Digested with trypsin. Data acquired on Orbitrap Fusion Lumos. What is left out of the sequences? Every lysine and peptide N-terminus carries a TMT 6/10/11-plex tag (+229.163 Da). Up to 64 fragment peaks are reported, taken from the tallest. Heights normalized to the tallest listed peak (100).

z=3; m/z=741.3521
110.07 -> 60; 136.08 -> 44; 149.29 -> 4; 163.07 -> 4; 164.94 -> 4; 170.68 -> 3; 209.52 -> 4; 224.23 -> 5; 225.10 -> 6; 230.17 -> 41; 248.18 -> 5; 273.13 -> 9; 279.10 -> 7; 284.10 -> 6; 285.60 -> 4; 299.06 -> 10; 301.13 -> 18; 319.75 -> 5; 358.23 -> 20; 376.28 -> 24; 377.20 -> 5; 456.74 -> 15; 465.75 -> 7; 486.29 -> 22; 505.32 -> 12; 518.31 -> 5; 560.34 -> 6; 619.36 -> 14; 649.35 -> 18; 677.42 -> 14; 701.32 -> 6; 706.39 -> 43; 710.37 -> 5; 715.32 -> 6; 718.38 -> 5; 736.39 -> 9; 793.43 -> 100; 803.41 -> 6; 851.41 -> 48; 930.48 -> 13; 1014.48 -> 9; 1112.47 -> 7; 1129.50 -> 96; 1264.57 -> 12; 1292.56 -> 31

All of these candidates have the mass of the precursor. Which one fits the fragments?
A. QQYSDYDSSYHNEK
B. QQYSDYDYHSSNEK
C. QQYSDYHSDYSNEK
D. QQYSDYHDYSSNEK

Option B: QQYSDYDYHSSNEK.

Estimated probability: 99%
Matched peaks: 376.28 y1 +K, 505.32 y2 +E, 619.36 y3 +N, 706.39 y4 +S, 793.43 y5 +S, 930.48 y6 +H, 465.75 y6++, 358.23 b1 +Q, 486.29 b2 +Q, 649.35 b3 +Y, 736.39 b4 +S, 851.41 b5 +D, 1014.48 b6 +Y, 1129.50 b7 +D, 1292.56 b8 +Y, 715.32 b9++ +H, 456.74 y6-H2O++, 718.38 b4-H2O, 1112.47 b7-NH3, 1264.57 a8, 225.10 internal HS, 273.13 internal YH-CO, 279.10 internal DY, 301.13 internal YH, 110.07 imm. H, 136.08 imm. Y, 230.17 intact tag